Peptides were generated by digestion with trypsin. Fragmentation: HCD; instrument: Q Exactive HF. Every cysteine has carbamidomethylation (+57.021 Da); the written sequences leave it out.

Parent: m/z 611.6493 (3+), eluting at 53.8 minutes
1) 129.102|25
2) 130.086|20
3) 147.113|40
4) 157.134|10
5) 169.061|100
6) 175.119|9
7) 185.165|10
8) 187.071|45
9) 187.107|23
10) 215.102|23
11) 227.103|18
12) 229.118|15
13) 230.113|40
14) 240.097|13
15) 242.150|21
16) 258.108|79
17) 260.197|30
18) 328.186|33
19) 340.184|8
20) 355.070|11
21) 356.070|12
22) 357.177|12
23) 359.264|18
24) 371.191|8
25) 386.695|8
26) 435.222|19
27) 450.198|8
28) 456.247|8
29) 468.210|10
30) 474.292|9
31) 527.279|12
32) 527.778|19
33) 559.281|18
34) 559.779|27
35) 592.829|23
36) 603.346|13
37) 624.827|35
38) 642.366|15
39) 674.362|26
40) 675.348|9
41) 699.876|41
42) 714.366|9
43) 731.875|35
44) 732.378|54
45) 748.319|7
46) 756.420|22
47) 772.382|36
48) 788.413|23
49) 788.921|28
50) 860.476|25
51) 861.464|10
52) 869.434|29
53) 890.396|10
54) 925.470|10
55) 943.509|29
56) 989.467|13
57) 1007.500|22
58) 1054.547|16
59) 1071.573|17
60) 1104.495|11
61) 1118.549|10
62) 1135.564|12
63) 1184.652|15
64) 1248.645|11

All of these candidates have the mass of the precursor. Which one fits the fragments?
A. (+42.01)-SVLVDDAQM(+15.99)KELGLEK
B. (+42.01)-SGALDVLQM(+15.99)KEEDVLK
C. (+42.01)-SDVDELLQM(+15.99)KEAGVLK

Choice B ((+42.01)-SGALDVLQM(+15.99)KEEDVLK). The b and y ion matches total 2 for A, 16 for B and 3 for C.

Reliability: secure
Marked peaks:
129.102  y1-H2O
130.086  y1-NH3
147.113  y1
169.061  b2-H2O
187.071  b2
187.107  int. DV-CO
215.102  int. DV
229.118  int. LD
230.113  a3
240.097  b3-H2O
242.150  int. LQ
258.108  b3
260.197  y2
328.186  int. LDV
357.177  int. GALD
359.264  y3
371.191  b4
456.247  int. DVLQ
468.210  b5-H2O
474.292  y4
559.281  y9-H2O 2+
592.829  y10-CH4SO 2+
624.827  y10 2+
642.366  y11-CH4SO 2+
674.362  y11 2+
699.876  y12-CH4SO 2+
714.366  y6-H2O
731.875  y12 2+
732.378  y6
756.420  y13-CH4SO 2+
788.413  y13 2+
788.921  y13 2+ isotope
860.476  y7
943.509  y8-CH4SO
1007.500  y8
1071.573  y9-CH4SO
1135.564  y9
1184.652  y10-CH4SO
1248.645  y10